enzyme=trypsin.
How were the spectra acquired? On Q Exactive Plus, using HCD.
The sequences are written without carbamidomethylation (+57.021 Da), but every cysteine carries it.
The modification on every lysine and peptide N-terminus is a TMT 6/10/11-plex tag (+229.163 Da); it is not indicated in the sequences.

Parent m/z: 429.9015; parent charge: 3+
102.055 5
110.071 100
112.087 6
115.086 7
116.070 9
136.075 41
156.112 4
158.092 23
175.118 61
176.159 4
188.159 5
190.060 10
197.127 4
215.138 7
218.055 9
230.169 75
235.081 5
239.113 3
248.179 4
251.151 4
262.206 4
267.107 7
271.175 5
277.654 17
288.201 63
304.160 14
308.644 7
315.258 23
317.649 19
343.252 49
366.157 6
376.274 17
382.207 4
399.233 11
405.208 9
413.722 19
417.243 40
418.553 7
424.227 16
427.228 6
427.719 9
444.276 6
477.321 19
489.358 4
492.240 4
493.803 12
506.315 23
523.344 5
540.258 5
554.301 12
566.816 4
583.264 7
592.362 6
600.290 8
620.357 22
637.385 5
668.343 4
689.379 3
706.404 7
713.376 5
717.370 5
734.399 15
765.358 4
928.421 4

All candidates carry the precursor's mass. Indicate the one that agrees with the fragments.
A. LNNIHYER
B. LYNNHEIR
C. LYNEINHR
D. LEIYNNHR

B, which is LYNNHEIR.

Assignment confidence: 0.99
Peak labels:
102.055	imm E
110.071	imm H
112.087	imm R-NH3
136.075	imm Y
158.092	y1-NH3
175.118	y1
230.169	intact tag
239.113	internal HE-CO
267.107	internal HE
271.175	y2-NH3
277.654	y4++
288.201	y2
315.258	a1
343.252	b1
399.233	y3-H2O
417.243	y3
424.227	precursor-NH3+++
427.228	b5-H2O++
427.719	b5-NH3++
492.240	b6-NH3++
506.315	b2
554.301	y4
592.362	a3
620.357	b3
668.343	y5
706.404	a4
717.370	b4-NH3
734.399	b4
765.358	y6-NH3
928.421	y7-NH3